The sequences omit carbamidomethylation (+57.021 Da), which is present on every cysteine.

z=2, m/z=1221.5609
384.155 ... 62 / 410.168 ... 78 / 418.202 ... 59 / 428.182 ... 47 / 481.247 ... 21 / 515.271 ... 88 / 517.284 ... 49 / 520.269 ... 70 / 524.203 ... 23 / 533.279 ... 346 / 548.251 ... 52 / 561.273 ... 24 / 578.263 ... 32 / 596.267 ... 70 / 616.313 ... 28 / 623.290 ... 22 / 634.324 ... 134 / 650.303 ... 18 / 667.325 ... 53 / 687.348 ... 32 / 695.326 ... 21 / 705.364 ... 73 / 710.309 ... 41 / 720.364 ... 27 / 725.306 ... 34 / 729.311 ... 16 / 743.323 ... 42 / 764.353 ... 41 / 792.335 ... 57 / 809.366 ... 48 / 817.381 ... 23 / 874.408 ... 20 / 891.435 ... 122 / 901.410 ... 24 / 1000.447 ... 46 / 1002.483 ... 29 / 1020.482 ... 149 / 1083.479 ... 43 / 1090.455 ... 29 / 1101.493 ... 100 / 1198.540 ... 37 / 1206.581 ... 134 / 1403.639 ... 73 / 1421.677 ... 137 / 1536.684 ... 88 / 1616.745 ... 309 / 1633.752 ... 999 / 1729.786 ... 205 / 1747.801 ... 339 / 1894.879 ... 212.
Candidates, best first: {"WVDFFNPDSQSVEWATPW[Oxidation]SK": 0.60, "WVDFFNPDSQSVEWATP[Oxidation]WSK": 0.15, "another sequence or form": 0.25}
Explained peaks, assuming the first: 418.20 [y3-H2O], 428.18 [internal PDSQ], 515.27 [y4-H2O], 533.28 [y4], 548.25 [b4], 616.31 [y5-H2O], 634.32 [y5], 667.33 [a5], 687.35 [y6-H2O], 695.33 [b5], 705.36 [y6], 792.34 [b6-NH3], 809.37 [b6], 817.38 [y14++], 874.41 [y15++], 891.44 [y7], 1002.48 [y8-H2O], 1020.48 [y8], 1090.46 [b9-H2O], 1206.58 [y10], 1403.64 [y12-H2O], 1421.68 [y12], 1536.68 [y13], 1616.75 [y14-NH3], 1633.75 [y14], 1729.79 [y15-H2O], 1747.80 [y15], 1894.88 [y16]

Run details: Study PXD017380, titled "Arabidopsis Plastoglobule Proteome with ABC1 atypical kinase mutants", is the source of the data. The sample comes from Arabidopsis thaliana. Conditions of this sample: strain: Col-0; time: 2.5 weeks growth; medium: soil, 16 hour photoperiod. Digestion enzyme: trypsin. The instrument in this experiment was Q Exactive.